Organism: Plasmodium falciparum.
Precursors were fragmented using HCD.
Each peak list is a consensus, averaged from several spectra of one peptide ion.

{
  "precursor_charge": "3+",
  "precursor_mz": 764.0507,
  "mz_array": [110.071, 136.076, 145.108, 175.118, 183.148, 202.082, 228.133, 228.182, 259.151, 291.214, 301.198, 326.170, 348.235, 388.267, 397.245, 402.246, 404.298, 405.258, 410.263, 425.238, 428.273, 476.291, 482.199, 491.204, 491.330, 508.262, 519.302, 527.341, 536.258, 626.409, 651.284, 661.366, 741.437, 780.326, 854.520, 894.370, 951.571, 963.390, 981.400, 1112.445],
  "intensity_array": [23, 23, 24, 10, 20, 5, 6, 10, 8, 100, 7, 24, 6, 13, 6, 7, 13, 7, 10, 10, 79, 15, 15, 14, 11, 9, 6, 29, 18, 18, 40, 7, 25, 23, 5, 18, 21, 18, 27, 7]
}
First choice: [iTRAQ4plex]-NNYDENSMLNPIDVVHK[iTRAQ4plex]
Est. probability: 99%
Monoisotopic mass: 2289.1303 Da
Residues whose order the peaks leave open: N2-Y3, L9-N10
Peak annotations: 110.071 = imm H, 136.076 = imm Y, 145.108 = cleaved tag, 202.082 = int NS, 228.133 = int LN, 259.151 = b1, 291.214 = y1, 326.170 = int PID, 410.263 = y2-H2O, 425.238 = int PIDV, 428.273 = y2, 476.291 = y7++, 508.262 = a3, 527.341 = y3, 536.258 = b3, 626.409 = y4, 651.284 = b4, 661.366 = int PIDVVH, 741.437 = y5, 780.326 = b5, 854.520 = y6, 894.370 = b6, 951.571 = y7, 963.390 = b7-H2O, 981.400 = b7, 1112.445 = b8